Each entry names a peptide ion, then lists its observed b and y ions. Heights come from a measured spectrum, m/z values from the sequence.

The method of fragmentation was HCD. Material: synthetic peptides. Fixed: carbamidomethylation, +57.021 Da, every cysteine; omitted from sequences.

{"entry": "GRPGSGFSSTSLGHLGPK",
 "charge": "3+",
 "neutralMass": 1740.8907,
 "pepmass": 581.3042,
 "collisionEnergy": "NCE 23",
 "x": [147.11,214.13,244.17,301.19,304.68,330.17,361.22,373.68,404.74,414.27,417.20,455.26,467.72,498.78,511.24,512.26,542.29,551.33,567.78,596.29,608.35,659.33,664.82,721.36,721.44,746.36,749.87,764.89,808.47,833.39,909.52,934.44,996.55,1021.47,1083.58],
 "i": [2,8,6,17,7,9,12,15,20,9,11,20,16,17,21,7,19,11,18,7,100,19,19,13,26,19,12,14,52,16,21,9,10,10,4],
 "annotation": ["y1","b2","y2","y3","y6 2+","b7 2+","y7 2+","b8 2+","y8 2+","y4","b9 2+","y9 2+","b10 2+","y10 2+","b11 2+","b6","y11 2+","y5","b12 2+","b13 2+","y6","b7","b14 2+","b15 2+","y7","b8","b16 2+","y16 2+","y8","b9","y9","b10","y10","b11","y11"]}

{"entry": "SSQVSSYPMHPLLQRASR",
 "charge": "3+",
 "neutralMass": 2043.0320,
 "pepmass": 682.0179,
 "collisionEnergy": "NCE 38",
 "x": [175.07,175.12,262.15,303.13,333.19,402.20,470.79,539.32,604.84,653.36,730.43,734.90,778.41,821.93,871.46,935.49,940.57,1305.72],
 "i": [11,22,4,18,5,6,25,22,7,84,1,16,26,100,35,3,28,2],
 "annotation": ["b2","y1","y2","b3","y3","b4","y8 2+","y9 2+","y10 2+","y11 2+","y6","y12 2+","y13 2+","y14 2+","y15 2+","y16 2+","y8","y11"]}

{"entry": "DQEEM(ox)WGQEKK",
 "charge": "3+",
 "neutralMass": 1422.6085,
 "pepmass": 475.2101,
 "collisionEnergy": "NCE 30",
 "x": [138.11,147.11,244.09,275.21,295.17,373.14,388.21,404.25,461.73,502.18,526.25,532.31,589.33,590.77,775.41,922.45],
 "i": [3,52,69,53,36,10,22,18,38,9,51,17,100,57,51,9],
 "annotation": ["y2 2+","y1","b2","y2","y5 2+","b3","y6 2+","y3","y7 2+","b4","y8 2+","y4","y5","y9 2+","y6","y7"]}

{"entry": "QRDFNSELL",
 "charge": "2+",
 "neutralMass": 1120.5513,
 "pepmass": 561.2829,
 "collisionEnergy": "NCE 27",
 "x": [132.10,245.19,285.17,331.16,374.67,439.19,495.74,547.26,661.31,748.34,877.38,990.46],
 "i": [11,29,2,2,6,27,7,2,11,9,100,19],
 "annotation": ["y1","y2","b2","b5 2+","b6 2+","b7 2+","b8 2+","b4","b5","b6","b7","b8"]}

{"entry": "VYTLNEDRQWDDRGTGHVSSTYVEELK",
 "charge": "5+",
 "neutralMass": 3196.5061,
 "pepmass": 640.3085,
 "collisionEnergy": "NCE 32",
 "x": [147.11,260.20,263.14,364.19,389.24,390.71,518.28,528.27,554.95,593.30,617.35,636.29,681.98,725.36,736.35,753.88,768.34,780.41,788.38,881.46,907.75,945.45,953.94,968.49,979.13,1022.47,1055.53,1154.59],
 "i": [58,62,57,11,19,3,33,7,6,35,43,4,6,3,4,3,16,44,9,31,24,21,4,55,7,6,100,11],
 "annotation": ["y1","y2","b2","b3","y3","y6 2+","y4","y9 2+","y15 3+","y16 3+","y5","b16 3+","b17 3+","y13 2+","y19 3+","y14 2+","b12 2+","y6","y20 3+","y7","y23 3+","y24 3+","b16 2+","y8","y25 3+","b17 2+","y9","y10"]}